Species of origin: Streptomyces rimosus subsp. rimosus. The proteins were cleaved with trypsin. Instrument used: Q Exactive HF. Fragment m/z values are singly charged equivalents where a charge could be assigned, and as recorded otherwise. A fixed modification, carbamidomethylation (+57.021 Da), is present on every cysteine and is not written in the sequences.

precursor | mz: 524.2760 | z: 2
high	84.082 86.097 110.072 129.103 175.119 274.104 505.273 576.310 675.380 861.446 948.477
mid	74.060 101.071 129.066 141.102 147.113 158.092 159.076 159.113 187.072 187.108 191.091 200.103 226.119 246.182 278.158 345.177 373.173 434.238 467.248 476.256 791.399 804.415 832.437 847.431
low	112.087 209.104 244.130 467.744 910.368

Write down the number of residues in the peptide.
Residues: 11.

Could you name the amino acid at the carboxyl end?
That is arginine (R).

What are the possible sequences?
VSGEVAATSAR, confident

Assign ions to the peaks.
  74.060 T immonium
  112.087 R-NH3 immonium
  158.092 y1-NH3
  159.076 int SA
  159.113 a2
  175.119 y1
  187.072 int GE
  187.108 b2
  226.119 b3-H2O
  244.130 b3
  274.104 int SGE
  345.177 a4
  373.173 b4
  434.238 y4
  505.273 y5
  576.310 y6
  675.380 y7
  804.415 y8
  861.446 y9
  948.477 y10

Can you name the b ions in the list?
b2, b3 and b4.

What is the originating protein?
Probable DNA ligase (lig, A0ABY3ZCL1), residues 9 to 19.

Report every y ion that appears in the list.
y1, y4, y5, y6, y7, y8, y9 and y10.